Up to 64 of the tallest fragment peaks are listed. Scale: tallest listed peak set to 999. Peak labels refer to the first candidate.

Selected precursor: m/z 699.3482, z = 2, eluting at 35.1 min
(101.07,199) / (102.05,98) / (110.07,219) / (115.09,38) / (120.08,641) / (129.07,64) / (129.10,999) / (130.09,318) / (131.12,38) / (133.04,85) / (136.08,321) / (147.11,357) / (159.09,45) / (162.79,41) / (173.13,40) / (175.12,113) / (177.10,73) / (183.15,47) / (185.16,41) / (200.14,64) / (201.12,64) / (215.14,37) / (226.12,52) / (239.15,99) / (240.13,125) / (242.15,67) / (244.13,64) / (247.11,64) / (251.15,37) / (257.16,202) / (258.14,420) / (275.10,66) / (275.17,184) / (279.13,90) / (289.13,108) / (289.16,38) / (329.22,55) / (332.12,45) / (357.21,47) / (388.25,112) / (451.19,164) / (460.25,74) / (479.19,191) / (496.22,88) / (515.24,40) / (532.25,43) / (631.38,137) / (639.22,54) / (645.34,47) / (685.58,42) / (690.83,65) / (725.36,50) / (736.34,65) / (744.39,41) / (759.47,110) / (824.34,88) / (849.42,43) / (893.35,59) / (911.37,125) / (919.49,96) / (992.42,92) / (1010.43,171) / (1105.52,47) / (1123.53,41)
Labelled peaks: 147.11 -> y(1) +K; 275.17 -> y(2) +Q; 388.25 -> y(3) +I; 631.38 -> y(6) +GSV; 759.47 -> y(7) +K; 919.49 -> y(8) +C[Carbamidomethyl]; 460.25 -> y(8)^2; 275.10 -> b(2) +[Gln->pyro-Glu]-QY; 332.12 -> b(3) +G; 479.19 -> b(4) +F; 639.22 -> b(5) +C[Carbamidomethyl]; 824.34 -> b(7) +KG; 911.37 -> b(8) +S; 1010.43 -> b(9) +V; 1123.53 -> b(10) +I; 129.10 -> y(1)-H2O; 130.09 -> y(1)-NH3; 257.16 -> y(2)-H2O; 258.14 -> y(2)-NH3; 893.35 -> b(8)-H2O; 992.42 -> b(9)-H2O; 1105.52 -> b(10)-H2O; 247.11 -> a(2); 451.19 -> a(4); 690.83 -> prec-NH3^2; 226.12 -> GSV-H2O internal; 242.15 -> IQ internal; 244.13 -> GSV internal; 289.13 -> C[Carbamidomethyl]K internal; 357.21 -> GSVI internal; 101.07 -> imm(Q); 120.08 -> imm(F); 133.04 -> imm(C(cam)); 136.08 -> imm(Y)
Ranked matches:
1. [Gln->pyro-Glu]-QYGFC[Carbamidomethyl]KGSVIQK	99%
Modified residues: cyclisation to pyroglutamate on the N-terminus and carbamidomethylation on C5 | Formula: C63H96N16O18S | Theoretical neutral mass: 1396.6809 Da | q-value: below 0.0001 | Observed mass: 1396.682 Da

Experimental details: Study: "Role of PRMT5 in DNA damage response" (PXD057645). The sample material stems from Homo sapiens. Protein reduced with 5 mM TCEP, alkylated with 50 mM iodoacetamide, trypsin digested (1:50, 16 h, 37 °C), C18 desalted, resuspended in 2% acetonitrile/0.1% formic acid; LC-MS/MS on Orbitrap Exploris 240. Sample details: treatment: untreated. Cleavage enzyme: trypsin. Measured on Orbitrap Exploris 240 (HCD).